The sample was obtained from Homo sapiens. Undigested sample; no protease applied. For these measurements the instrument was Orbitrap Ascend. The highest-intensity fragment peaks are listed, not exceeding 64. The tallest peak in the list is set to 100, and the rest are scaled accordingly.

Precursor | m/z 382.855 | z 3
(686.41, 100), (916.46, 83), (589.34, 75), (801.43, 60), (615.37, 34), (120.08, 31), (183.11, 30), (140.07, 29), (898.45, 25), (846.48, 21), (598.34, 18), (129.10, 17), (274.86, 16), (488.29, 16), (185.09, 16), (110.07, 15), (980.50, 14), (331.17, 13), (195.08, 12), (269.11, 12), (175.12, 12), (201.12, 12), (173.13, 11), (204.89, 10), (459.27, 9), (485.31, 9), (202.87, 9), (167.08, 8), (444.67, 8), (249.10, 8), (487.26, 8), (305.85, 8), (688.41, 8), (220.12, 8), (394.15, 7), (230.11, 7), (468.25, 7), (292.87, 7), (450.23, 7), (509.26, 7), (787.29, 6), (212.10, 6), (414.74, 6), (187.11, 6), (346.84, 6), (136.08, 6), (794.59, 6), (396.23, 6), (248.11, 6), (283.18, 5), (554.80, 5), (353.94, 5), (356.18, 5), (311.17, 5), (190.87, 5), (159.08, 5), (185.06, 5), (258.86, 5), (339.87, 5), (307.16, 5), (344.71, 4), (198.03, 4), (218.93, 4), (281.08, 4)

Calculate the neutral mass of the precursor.
First m/z − 1.00728, then × 3: 1145.543 Da.

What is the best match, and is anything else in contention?
ETDDAGNRLR - almost certain

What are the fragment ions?
y1 at 175.12, y9^2+ at 509.26, y5-NH3 at 598.34, y5 at 615.37, y6 at 686.41, y7 at 801.43, y8-H2O at 898.45, y8 at 916.46

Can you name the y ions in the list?
y1, y5, y6, y7, y8 and y9.

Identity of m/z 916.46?
Peak m/z 916.46 -> y8: the last 8 residues (DDAGNRLR), charge 1+.